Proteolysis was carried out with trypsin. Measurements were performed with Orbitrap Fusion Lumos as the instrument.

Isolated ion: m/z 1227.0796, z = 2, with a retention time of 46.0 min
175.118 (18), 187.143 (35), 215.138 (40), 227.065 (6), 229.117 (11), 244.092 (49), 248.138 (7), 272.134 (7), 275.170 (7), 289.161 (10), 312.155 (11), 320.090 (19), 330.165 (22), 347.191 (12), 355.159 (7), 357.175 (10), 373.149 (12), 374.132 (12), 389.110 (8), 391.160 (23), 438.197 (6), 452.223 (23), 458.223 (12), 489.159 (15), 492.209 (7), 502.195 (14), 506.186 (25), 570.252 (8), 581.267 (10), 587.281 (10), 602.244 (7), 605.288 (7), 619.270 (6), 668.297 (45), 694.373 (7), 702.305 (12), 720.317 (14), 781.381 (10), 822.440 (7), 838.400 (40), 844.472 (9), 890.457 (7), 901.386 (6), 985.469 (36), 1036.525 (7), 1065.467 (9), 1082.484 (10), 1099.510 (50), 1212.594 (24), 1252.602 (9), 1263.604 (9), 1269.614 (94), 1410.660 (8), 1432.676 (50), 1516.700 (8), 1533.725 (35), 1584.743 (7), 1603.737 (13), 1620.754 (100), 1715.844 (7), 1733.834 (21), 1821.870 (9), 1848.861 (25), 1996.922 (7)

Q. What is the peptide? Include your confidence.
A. TLDQFDISTYGLNFGISEYNR
Chance of being right: 99%

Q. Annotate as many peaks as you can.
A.
- 1620.754: y14
- 1269.614: y11
- 1099.510: y9
- 1432.676: y12
- 244.092: int. DQ
- 668.297: y5
- 838.400: y7
- 215.138: b2
- 985.469: y8
- 187.143: a2
- 1533.725: y13
- 1848.861: y16
- 506.186: int. DQFD
- 1212.594: y10
- 452.223: y3
- 391.160: int. DQF
- 330.165: b3
- 1733.834: y15
- 175.118: y1
- 720.317: b6
- 1603.737: y14-NH3
- 458.223: b4
- 702.305: b6-H2O
- 229.117: int. LD
- 312.155: b3-H2O
- 581.267: y4
- 1082.484: y9-NH3
- 289.161: y2
- 357.175: int. LDQ
- 587.281: b5-H2O
- 781.381: y6
- 1516.700: y13-NH3
- 605.288: b5
- 1715.844: y15-H2O
- 272.134: y2-NH3

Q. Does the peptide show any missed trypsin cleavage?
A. No site was missed.

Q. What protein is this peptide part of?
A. Rubredoxin-type Fe(Cys)4 protein (Fjoh_4634, A5FAY3), residues 311 to 331.